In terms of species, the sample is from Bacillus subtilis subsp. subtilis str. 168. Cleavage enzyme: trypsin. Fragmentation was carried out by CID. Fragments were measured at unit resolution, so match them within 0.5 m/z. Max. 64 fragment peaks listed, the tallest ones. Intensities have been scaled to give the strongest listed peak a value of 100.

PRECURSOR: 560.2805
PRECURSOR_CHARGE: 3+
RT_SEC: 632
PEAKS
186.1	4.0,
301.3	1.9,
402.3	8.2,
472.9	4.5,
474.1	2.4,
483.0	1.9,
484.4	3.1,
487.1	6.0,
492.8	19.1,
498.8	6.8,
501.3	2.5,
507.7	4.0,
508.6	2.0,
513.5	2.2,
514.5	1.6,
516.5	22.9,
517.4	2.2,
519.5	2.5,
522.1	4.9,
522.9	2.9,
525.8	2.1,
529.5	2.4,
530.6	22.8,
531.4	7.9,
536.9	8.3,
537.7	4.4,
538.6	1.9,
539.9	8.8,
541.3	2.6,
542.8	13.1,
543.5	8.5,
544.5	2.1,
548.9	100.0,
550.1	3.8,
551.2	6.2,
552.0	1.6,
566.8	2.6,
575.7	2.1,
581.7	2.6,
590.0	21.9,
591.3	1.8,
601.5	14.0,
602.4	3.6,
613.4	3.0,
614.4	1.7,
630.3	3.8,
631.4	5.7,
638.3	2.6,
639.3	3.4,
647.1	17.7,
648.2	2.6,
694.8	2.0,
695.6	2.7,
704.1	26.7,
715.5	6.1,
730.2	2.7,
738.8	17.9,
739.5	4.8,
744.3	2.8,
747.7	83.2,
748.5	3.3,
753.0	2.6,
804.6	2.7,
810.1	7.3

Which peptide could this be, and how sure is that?
ANSNNFSKTNAQQVR (0.99)

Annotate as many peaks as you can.
402.3 is y3 | 530.6 is y4 | 601.5 is y5 | 715.5 is y6 | 472.9 is y8 2+ | 516.5 is y9 2+ | 590.0 is y10 2+ | 647.1 is y11 2+ | 704.1 is y12 2+ | 747.7 is y13 2+ | 804.6 is y14 2+ | 536.9 is y14 3+ | 186.1 is b2 | 501.3 is b5 | 539.9 is b10 2+ | 753.0 is b14 2+ | 738.8 is y13-H2O 2+ or y13-NH3 2+ | 531.4 is y4 iso1 | 602.4 is y5 iso1

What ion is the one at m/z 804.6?
The ion y14 2+ gives the peak at m/z 804.6; it corresponds to the last 14 residues (NSNNFSKTNAQQVR), charge 2+.

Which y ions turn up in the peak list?
y3, y4, y5, y6, y8, y9, y10, y11, y12, y13 and y14.

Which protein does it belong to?
Small, acid-soluble spore protein gamma-type (sspE, P07784), residues 2 to 16.